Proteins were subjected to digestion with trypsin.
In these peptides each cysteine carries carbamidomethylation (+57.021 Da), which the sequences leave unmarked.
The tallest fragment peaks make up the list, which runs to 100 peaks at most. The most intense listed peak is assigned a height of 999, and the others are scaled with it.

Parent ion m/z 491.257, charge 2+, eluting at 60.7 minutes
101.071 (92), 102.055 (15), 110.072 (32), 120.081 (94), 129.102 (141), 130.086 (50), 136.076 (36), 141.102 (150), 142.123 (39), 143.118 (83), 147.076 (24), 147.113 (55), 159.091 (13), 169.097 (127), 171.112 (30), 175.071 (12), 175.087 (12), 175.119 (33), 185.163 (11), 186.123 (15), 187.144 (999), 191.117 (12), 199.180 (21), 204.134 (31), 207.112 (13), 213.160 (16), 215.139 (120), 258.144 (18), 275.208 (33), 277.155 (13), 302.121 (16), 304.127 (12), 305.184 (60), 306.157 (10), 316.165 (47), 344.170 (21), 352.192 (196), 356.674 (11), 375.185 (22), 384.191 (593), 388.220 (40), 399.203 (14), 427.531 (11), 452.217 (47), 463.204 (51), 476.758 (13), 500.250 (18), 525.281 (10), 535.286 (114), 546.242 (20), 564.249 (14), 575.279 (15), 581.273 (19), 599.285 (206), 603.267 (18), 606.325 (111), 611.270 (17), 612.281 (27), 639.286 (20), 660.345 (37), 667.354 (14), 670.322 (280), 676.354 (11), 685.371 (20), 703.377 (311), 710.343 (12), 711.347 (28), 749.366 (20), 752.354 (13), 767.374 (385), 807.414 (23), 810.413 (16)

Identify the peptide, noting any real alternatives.
1) TIPAFM[Oxidation]TGK	0.99

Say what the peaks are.
y(1) +K 147.113, y(2) +G 204.134, y(3) +T 305.184, y(4) +M[Oxidation] 452.217, y(5) +F 599.285, y(6) +A 670.322, y(7) +P 767.374, y(7) 2+ 384.191, b(2) +TI 215.139, y(1)-H2O 129.102, y(1)-NH3 130.086, y(2)-H2O 186.123, y(4)-CH4SO 388.220, y(5)-CH4SO 535.286, y(5)-H2O 581.273, y(6)-CH4SO 606.325, y(7)-CH4SO 703.377, y(7)-H2O 749.366, y(7)-CH4SO 2+ 352.192, y(7)-H2O 2+ 375.185, a(2) 187.144, internal PA-CO 141.102, internal PA 169.097, internal PAF 316.165, internal PAFM[Oxidation] 463.204, internal PAFM[Oxidation]T 564.249, immonium F 120.081

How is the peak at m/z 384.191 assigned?
m/z 384.191 is due to y(7) 2+, that is, the last 7 residues (PAFMTGK), charge 2+.